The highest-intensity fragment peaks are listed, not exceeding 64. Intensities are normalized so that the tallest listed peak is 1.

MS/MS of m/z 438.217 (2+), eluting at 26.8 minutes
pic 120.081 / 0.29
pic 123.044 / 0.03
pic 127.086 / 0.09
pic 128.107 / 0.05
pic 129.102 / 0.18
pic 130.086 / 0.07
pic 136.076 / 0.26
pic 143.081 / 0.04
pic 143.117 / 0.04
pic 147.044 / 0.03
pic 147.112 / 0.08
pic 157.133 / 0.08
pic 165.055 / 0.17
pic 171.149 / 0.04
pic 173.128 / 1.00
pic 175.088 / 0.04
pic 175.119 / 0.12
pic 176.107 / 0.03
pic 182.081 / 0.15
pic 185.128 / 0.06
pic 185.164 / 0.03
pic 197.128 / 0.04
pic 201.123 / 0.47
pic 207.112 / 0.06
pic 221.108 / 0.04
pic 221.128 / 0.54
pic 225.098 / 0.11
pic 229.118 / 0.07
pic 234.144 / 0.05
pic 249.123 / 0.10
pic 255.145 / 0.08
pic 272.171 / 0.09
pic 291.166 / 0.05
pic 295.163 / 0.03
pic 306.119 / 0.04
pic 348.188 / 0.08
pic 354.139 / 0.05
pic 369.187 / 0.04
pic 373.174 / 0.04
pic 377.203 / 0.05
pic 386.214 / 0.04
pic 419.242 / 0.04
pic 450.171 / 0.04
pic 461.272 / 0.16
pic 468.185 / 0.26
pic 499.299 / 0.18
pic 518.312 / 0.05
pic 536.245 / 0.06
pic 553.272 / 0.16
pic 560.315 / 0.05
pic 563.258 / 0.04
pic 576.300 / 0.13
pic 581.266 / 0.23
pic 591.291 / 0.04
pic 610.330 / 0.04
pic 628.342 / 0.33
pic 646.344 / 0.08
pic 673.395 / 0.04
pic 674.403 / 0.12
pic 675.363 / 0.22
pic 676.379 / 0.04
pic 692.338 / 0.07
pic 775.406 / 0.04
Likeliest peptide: HSENILY
Probability: 0.95
Modifications: none
Chemical formula: C39H58N10O13
Theoretical neutral mass: 874.4185 Da
Intensity explained: 18%
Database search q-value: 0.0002
Protein's organism: Mus musculus
Order taken from the database: H1-S2
Marked peaks:
ion	m/z
b4	468.19
Y immonium	136.08
b5	581.27
a5	553.27
y1	182.08
b2	225.10
b3	354.14
b5-H2O	563.26
b4-H2O	450.17
y2	295.16

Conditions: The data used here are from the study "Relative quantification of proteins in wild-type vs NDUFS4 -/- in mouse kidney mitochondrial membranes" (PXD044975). The sample is from Mus musculus. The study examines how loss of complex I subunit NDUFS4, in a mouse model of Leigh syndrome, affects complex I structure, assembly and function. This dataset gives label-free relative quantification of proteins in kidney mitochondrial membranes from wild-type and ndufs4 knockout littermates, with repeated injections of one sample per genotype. The sample: material: kidney mitochondrial membranes; genotype: Ndufs4 knockout (-/-); health: Leigh syndrome model; time: age 4-5 weeks. Digestion protease: trypsin. Note that the data were acquired on Q Exactive HF with HCD fragmentation.